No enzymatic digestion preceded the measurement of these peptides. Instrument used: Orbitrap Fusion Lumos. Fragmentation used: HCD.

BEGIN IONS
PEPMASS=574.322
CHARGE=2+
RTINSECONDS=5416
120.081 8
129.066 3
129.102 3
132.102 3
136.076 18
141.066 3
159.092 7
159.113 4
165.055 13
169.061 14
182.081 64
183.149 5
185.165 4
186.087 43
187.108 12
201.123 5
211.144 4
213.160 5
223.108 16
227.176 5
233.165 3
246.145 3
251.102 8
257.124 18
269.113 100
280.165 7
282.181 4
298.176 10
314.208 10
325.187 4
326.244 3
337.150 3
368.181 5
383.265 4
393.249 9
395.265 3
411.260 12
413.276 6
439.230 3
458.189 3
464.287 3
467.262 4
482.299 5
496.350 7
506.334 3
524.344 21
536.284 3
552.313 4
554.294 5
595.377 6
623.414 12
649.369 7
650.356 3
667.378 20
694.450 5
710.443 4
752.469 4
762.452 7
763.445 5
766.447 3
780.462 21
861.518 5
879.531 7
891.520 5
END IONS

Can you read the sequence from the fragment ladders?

A neutral mass of 1146.629 Da follows from the precursor at m/z 574.322 with charge 2+.

y-ion series, C-terminus onward, starting at 19.018 (water plus a proton):
y1 182.081: +163.063 = Y
y2 269.113: +87.032 = S
y3 368.181: +99.068 = V
y? 891.520: +523.339 = a gap of unknown composition
Subtracting the last y ion from MH+: 256.12 = possibly Q + Q

Starting from a proton (1.007), the b series reads from the N-terminus:
b2 186.087: +185.080 = maybe A + N, or G + Q; order not shown
b3 257.124: +71.037 = A
b5 467.262: +210.138 = maybe L/I + P; order not shown
b6 554.294: +87.032 = S
b7 667.378: +113.084 = L/I
b8 780.462: +113.084 = L/I
b9 879.531: +99.069 = V
Remainder from the last b ion to MH+ minus water: 250.10 = maybe C + F, or S + Y; order not shown

Reading, N- to C-terminus: <gap 185.080>A<gap 210.138>SLLVSY (unresolved stretches are given as masses). Read L as L or I.

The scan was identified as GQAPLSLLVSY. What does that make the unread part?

GQ weighs 185.080, for the gap of 185.080.
PL weighs 210.137, for the gap of 210.138.
Total: 1146.628 Da calculated, 1146.629 Da from the precursor.

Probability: 0.99
Ion assignments: 269.113 y(2), 182.081 y(1), 186.087 b(2), 524.344 int(PLSLL), 780.462 b(8), 667.378 b(7), 136.076 immonium Y, 257.124 b(3), 169.061 b(2)-NH3, 187.108 int(VS), 411.260 int(PLSL), 623.414 int(PLSLLV), 314.208 int(LSL), 298.176 int(PLS), 251.102 y(2)-H2O, 762.452 b(8)-H2O, 879.531 b(9), 280.165 int(PLS-H2O), 649.369 b(7)-H2O, 413.276 int(SLLV), 227.176 int(LL), 368.181 y(3), 213.160 int(LV), 554.294 b(6), 891.520 y(8), 861.518 b(9)-H2O, 201.123 int(LS), 183.149 int(PL-CO), 467.262 b(5), 185.165 int(LV-CO), 211.144 int(PL), 282.181 int(APL), 752.469 a(8), 159.113 int(VS-CO), 650.356 b(7)-NH3, 536.284 b(6)-H2O, 337.150 b(4)-NH3, 326.244 int(LLV)